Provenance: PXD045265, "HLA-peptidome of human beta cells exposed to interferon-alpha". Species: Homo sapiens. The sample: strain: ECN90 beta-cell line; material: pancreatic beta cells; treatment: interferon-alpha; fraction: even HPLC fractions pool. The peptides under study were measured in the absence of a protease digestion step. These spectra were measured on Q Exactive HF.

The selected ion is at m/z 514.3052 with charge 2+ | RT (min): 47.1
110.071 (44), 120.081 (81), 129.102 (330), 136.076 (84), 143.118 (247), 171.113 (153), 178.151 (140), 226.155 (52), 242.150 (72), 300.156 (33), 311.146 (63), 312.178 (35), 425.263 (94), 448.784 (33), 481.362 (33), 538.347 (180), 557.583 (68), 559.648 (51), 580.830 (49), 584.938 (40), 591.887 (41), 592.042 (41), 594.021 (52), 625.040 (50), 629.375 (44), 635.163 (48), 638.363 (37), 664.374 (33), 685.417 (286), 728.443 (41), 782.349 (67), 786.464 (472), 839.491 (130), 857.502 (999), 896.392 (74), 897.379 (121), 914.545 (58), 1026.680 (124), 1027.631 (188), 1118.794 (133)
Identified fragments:
312.178: y2 +RH
425.263: y3 +I
538.347: y4 +L
685.417: y5 +F
786.464: y6 +T
857.502: y7 +A
171.113: b2 +AV
242.150: b3 +A
839.491: y7-18
143.118: a2
110.071: imm H
120.081: imm F
Top hit: AVATFLIRH
Assignment confidence: near certain
Also possible: none found
Mods: none
Calculated monoisotopic mass: 1026.5974 Da
Precursor mass error: -1.6 ppm
Intensity explained: 57%
Backbone bonds with an ion: 6 of 8
Protein: Protein phosphatase methylesterase 1 (PPME1, Q9Y570)
Order not shown by the fragments: A1-V2, R8-H9